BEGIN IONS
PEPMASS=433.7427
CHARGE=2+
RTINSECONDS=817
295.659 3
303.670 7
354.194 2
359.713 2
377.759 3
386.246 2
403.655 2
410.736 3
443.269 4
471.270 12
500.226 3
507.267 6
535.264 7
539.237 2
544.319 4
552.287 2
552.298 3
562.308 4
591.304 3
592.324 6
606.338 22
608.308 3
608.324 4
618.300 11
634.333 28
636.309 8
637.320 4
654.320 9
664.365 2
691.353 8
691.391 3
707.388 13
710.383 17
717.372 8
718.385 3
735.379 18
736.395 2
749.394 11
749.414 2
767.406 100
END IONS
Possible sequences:
- VGGRTYTI | 0.99
PTMs: none
Formula: C38H63N11O12
Monoisotopic mass: 865.4658 Da
Precursor mass error: +5.9 ppm
Intensity explained: 64%
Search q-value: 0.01
Source protein: Amine oxidase [flavin-containing] B (Maob, Q8BW75)
Residues: 39-46
Protein's organism: Mus musculus
Order not shown by the fragments: G3-T5
Matched peaks: 767.406 -> y7, 634.333 -> b6, 606.338 -> a6, 735.379 -> b7, 710.383 -> y6, 707.388 -> a7, 471.270 -> b5, 749.394 -> y7-H2O, 717.372 -> b7-H2O

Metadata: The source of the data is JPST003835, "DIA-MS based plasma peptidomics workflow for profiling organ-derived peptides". Organism: Mus musculus. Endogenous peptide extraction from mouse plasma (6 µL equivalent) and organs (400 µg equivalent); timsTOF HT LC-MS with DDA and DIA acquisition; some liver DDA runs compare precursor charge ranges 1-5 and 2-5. No protease digestion was performed before the peptides were measured. Spectra were acquired on timsTOF HT.